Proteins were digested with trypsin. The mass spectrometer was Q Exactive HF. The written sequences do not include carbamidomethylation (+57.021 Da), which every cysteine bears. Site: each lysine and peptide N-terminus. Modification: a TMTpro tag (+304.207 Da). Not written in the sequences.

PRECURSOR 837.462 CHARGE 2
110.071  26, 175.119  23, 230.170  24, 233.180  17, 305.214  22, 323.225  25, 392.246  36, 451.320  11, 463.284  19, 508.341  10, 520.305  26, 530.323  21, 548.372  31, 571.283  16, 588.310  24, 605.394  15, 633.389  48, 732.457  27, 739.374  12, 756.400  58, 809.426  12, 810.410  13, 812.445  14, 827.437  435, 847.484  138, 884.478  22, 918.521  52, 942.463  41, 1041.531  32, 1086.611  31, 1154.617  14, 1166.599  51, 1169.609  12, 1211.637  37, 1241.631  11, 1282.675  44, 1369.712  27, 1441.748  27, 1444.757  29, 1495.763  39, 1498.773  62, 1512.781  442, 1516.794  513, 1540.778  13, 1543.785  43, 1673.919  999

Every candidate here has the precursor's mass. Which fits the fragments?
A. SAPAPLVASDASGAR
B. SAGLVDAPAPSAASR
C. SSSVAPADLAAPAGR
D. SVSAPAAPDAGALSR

B fits best. Matched b and y ions stand at 5 for A, 17 for B, 3 for C and 3 for D.

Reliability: secure
Ion assignments: precursor at 1673.919 | y9 at 827.437 | b6 at 847.484 | y8 at 756.400 | b7 at 918.521 | b4 at 633.389 | y14 at 1282.675 | y10 at 942.463 | y13 at 1211.637 | b1 at 392.246 | y11 at 1041.531 | b9 at 1086.611 | b5 at 732.457 | b3 at 520.305 | y6 at 588.310 | y1 at 175.119 | tag ion at 305.214 | b2 at 463.284 | y6-NH3 at 571.283 | a4 at 605.394 | y12 at 1154.617 | y9-NH3 at 810.410 | y9-H2O at 809.426 | y8-NH3 at 739.374